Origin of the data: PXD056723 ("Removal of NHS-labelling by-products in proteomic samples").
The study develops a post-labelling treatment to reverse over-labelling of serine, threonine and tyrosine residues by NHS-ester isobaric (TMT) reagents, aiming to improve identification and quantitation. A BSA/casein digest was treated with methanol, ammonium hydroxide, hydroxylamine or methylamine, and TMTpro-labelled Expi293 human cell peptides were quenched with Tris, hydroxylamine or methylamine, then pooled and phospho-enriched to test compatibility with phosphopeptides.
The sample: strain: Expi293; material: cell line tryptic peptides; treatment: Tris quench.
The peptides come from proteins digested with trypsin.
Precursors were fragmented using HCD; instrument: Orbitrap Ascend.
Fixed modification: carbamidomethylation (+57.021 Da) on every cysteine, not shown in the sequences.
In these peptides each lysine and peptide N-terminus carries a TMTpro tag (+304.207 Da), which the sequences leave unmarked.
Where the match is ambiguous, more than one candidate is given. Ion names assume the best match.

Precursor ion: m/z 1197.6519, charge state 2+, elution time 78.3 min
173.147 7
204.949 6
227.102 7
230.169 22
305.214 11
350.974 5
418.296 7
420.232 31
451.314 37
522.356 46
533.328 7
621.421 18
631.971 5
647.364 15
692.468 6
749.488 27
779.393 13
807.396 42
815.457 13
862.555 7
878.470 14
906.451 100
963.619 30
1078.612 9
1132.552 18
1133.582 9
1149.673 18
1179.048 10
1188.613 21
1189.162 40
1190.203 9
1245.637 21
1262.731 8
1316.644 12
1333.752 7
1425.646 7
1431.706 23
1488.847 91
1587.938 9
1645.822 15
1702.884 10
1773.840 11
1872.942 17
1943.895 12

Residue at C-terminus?
Lysine (K).

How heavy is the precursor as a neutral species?
Evaluating 2 × (m/z − 1.00728) gives 2393.289 Da.

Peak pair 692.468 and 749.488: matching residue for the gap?
For a gap of 57.020, the match is glycine (G), with residue mass 57.021.

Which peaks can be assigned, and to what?
y1 +K: 451.314
y2 +A: 522.356
y3 +V: 621.421
y4 +A: 692.468
y5 +G: 749.488
y6 +L: 862.555
y7 +T: 963.619
y9 +AD: 1149.673
y10 +I: 1262.731
y12 +PE: 1488.847
y13 +V: 1587.938
b1 +D: 420.232
b2 +L: 533.328
b3 +N: 647.364
b4 +C: 807.396
b5 +V: 906.451
b7 +PE: 1132.552
b8 +I: 1245.637
b10 +AD: 1431.706
b12 +TL: 1645.822
b13 +G: 1702.884
b15 +AV: 1872.942
a5: 878.470
precursor-17^2+: 1189.162
PE internal: 227.102
tag ion: 305.214

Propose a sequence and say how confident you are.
{"DLNCVPEIADTLGAVAK": "confident, 99%"}

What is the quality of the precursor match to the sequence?
We calculate m/z 1197.6633, so the error is -9.6 ppm.